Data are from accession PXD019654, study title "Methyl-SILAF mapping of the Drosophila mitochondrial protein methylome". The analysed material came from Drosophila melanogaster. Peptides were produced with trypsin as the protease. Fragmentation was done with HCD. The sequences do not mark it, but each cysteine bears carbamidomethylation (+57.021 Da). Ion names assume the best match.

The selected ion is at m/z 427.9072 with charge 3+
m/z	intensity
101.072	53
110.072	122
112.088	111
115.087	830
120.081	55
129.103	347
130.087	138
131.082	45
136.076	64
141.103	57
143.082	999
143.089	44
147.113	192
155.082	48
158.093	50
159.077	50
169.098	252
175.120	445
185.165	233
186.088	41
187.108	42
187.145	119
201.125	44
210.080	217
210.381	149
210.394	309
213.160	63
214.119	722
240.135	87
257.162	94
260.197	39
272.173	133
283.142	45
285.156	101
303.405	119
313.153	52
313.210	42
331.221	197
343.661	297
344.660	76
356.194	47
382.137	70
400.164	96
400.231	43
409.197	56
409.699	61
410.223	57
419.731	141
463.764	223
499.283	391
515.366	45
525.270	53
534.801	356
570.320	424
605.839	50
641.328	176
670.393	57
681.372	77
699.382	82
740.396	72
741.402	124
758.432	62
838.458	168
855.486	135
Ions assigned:
175.120 → y1
331.221 → y2
758.432 → y7
855.486 → y8
463.764 → y9²⁺
499.283 → y10²⁺
534.801 → y11²⁺
570.320 → y12²⁺
605.839 → y13²⁺
143.082 → b2
214.119 → b3
285.156 → b4
356.194 → b5
158.093 → y1-NH3
313.210 → y2-H2O
741.402 → y7-NH3
838.458 → y8-NH3
419.731 → y8-NH3²⁺
115.087 → a2
257.162 → a4
141.103 → int(AP-CO)
155.082 → int(PG)
169.098 → int(AP)
186.088 → int(GGA)
240.135 → int(AAP)
283.142 → int(APGG)
525.270 → int(PGGAIE)
112.088 → imm R-NH3
Suggested sequence: AAAAAAPGGAIERR
Assignment confidence: 99%
Other candidates: nothing close
PTMs: none
Formula: C53H92N20O17
Mass error: +3.8 ppm
Matched intensity: 62%
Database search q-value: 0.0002
Observed mass: 1280.700 Da
Specificity: one end was not made by the enzyme
Order not shown by the fragments: G8-E12